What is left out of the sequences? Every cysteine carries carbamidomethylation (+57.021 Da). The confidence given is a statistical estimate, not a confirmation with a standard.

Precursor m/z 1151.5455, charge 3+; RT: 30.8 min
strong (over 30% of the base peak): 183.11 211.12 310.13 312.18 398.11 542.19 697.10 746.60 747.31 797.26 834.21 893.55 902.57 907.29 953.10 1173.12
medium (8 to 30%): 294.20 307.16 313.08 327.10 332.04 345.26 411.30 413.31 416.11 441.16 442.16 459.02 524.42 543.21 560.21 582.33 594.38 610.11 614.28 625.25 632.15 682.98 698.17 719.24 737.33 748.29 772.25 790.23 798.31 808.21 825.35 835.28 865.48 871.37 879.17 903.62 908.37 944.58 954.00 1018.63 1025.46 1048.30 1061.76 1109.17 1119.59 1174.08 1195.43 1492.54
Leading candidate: SSSTADTSAAQTPLVMTPLTPSIFDVHSSSECK
Chance of being right: 0.99
Modifications: only the fixed ones; Molecular formula: C145H234N38O55S2; Calculated monoisotopic mass: 3451.6123 Da; Error: +0.7 ppm; Explained intensity: 42%; Backbone bonds with an ion: 15 of 32; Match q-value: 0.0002; Source protein: Protein split ends (spen, Q8SX83); Residues the ladder does not order: S1-S8, Q11-T12, P13-V15, P18-L19, P21-I23, D25-V26, S29-E31, C32-K33
Fragment annotation: 307.16 y(2), 416.11 b(5)-H2O, 610.11 y(5), 632.15 b(7)-H2O, 697.10 y(6), 719.24 b(8)-H2O, 737.33 b(8), 746.60 y(13) 2+, 790.23 b(9)-H2O, 797.26 y(14) 2+, 808.21 b(9), 825.35 b(17) 2+, 834.21 y(7), 835.28 y(7) M+1, 879.17 b(10), 902.57 y(16) 2+, 953.10 y(17) 2+, 1018.63 y(18) 2+, 1048.30 y(9), 1173.12 y(21) 2+, 1195.43 y(10), 1492.54 y(13)

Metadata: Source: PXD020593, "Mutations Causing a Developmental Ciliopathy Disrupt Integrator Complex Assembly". The study covers Drosophila melanogaster and Homo sapiens. Proteolytic enzyme: trypsin. Measured on Orbitrap Fusion. Low-resolution MS/MS; allow 0.5 m/z on fragment masses.